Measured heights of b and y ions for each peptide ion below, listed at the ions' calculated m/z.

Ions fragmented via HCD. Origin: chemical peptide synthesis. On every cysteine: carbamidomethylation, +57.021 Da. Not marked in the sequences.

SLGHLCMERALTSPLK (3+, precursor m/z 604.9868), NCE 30
mz[147.113] = 390 y1
mz[201.123] = 200 b2
mz[258.145] = 70 b3
mz[260.197] = 20 y2
mz[357.250] = 110 y3
mz[395.204] = 150 b4
mz[443.279] = 20 y8^2
mz[444.282] = 20 y4
mz[508.288] = 70 b5
mz[542.755] = 20 b9^2
mz[545.329] = 30 y5
mz[573.321] = 30 y10^2
mz[578.273] = 80 b10^2
mz[634.816] = 80 b11^2
mz[653.336] = 300 y11^2
mz[668.318] = 50 b6
mz[685.339] = 110 b12^2
mz[709.878] = 519 y12^2
mz[728.855] = 350 b13^2
mz[777.382] = 90 b14^2
mz[778.408] = 210 y13^2
mz[806.919] = 999 y14^2
mz[833.924] = 140 b15^2

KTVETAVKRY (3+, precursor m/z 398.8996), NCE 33
mz[182.081] = 20 y1
mz[230.150] = 30 b2
mz[233.642] = 10 y3^2
mz[283.176] = 110 y4^2
mz[318.695] = 80 y5^2
mz[329.218] = 30 b3
mz[338.182] = 180 y2
mz[369.219] = 250 y6^2
mz[433.740] = 220 y7^2
mz[458.261] = 70 b4
mz[466.277] = 809 y3
mz[483.274] = 210 y8^2
mz[533.798] = 270 y9^2
mz[559.309] = 60 b5
mz[565.346] = 709 y4
mz[630.346] = 50 b6
mz[636.383] = 529 y5
mz[737.430] = 709 y6
mz[866.473] = 999 y7
mz[965.541] = 40 y8

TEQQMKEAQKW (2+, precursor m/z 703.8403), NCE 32
mz[205.097] = 210 y1
mz[231.098] = 799 b2
mz[333.192] = 999 y2
mz[359.156] = 579 b3
mz[487.215] = 340 b4
mz[532.288] = 180 y4
mz[588.795] = 200 y9^2
mz[618.255] = 350 b5
mz[653.316] = 170 y10^2
mz[661.330] = 230 y5
mz[789.425] = 260 y6
mz[875.393] = 280 b7
mz[920.466] = 470 y7
mz[946.430] = 460 b8
mz[1048.524] = 220 y8
mz[1074.488] = 400 b9
mz[1176.583] = 180 y9

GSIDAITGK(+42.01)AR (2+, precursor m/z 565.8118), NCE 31
mz[145.061] = 40 b2
mz[175.119] = 50 y1
mz[246.156] = 50 y2
mz[258.145] = 20 b3
mz[373.172] = 80 b4
mz[416.262] = 30 y3
mz[444.209] = 120 b5
mz[473.283] = 370 y4
mz[557.293] = 30 b6
mz[574.331] = 999 y5
mz[658.341] = 20 b7
mz[687.415] = 559 y6
mz[758.452] = 350 y7
mz[873.479] = 579 y8
mz[986.563] = 30 y9

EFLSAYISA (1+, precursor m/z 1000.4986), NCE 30
mz[177.087] = 100 y2
mz[277.118] = 999 b2
mz[290.171] = 110 y3
mz[390.202] = 549 b3
mz[477.234] = 200 b4
mz[548.271] = 559 b5
mz[711.335] = 609 b6
mz[824.419] = 120 b7